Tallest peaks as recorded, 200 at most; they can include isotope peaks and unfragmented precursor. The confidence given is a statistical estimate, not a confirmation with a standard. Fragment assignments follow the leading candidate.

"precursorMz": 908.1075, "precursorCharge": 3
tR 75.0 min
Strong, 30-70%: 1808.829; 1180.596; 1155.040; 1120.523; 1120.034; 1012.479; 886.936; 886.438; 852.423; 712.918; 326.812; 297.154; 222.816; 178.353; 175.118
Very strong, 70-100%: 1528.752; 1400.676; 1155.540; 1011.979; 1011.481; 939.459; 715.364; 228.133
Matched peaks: y1 +R 175.118, y7 715.364, y8 +H 852.423, y9 +S 939.459, y11 +QL 1180.596, y13 +GY 1400.676, y15 +GA 1528.752, y18 2+ +GSV 886.438, y20 2+ +SY 1011.481, y23 2+ +ASE 1155.040, b2 +LN 228.133, b3-H2O 297.154, y18 2+ M+1 886.936, y20 2+ M+1 1011.979, y20 2+ M+2 1012.479, y23 2+ M+1 1155.540
Possible identities:
  LNSVASESYGSVGAGYQLSHGSPEAVR | 0.90
Modifications: none | Explained intensity: 76% | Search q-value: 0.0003 | Measured neutral mass: 2721.301 Da

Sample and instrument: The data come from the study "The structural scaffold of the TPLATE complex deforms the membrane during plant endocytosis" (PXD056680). The analysed material came from Arabidopsis thaliana. Purified TPLATE complex crosslinked with DSSO in solution, reduced, alkylated, Trypsin/LysC digested; nanoLC on 50 cm μPAC C18 column, Orbitrap Fusion Lumos data-dependent acquisition with stepped HCD. Protein cleavage by trypsin.